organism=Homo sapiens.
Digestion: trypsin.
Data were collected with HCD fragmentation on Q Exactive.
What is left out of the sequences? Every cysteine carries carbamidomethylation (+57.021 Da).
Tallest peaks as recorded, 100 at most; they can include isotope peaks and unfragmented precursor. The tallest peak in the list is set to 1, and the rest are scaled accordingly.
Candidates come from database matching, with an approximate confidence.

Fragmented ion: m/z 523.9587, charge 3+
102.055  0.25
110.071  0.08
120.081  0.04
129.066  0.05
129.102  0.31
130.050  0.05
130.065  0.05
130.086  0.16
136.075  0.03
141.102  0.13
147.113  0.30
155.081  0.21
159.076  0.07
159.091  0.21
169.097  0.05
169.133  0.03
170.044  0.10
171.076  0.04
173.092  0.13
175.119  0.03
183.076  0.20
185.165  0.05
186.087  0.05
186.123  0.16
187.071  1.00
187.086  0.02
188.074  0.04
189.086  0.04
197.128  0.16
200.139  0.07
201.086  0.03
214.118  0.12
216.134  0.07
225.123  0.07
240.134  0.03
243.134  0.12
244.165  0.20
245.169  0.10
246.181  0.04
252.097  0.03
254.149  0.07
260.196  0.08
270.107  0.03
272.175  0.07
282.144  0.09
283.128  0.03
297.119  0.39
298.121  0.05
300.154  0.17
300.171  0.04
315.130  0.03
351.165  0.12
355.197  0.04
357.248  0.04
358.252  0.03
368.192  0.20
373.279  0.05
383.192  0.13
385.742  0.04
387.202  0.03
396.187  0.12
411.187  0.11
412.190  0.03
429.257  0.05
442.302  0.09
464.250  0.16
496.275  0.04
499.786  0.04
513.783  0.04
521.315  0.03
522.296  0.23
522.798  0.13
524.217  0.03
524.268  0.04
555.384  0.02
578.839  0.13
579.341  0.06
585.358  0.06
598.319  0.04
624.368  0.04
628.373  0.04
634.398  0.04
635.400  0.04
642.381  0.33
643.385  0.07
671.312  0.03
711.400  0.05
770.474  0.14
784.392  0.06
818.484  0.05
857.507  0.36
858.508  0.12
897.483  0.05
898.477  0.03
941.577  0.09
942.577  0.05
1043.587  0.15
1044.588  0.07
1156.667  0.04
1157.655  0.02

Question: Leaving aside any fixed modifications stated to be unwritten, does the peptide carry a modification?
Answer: None to report.

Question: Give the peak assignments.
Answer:
ion	m/z
a1	102.055
y1-H2O	129.102
y1-NH3	130.086
y1	147.113
immonium W	159.091
a2	173.092
b2-H2O	183.076
b2	201.086
y2	260.196
internal-GPD	270.107
b3-H2O	297.119
b3-H2O isotope	298.121
b3	315.130
y3	373.279
internal-GPDI	383.192
y7 2+	385.742
internal-IWS	387.202
b4-H2O	396.187
y8 2+	429.257
y9-NH3 2+	513.783
y9 2+	522.296
y9 2+ isotope	522.798
y10 2+	578.839
y10 2+ isotope	579.341
y5	585.358
y6-H2O	624.368
y11 2+	628.373
y6	642.381
y6 isotope	643.385
y7	770.474
y8	857.507
y8 isotope	858.508
y9	1043.587
y9 isotope	1044.588
y10	1156.667

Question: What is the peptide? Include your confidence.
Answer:
- EANVIWSKGPDIIK (secure, 99%)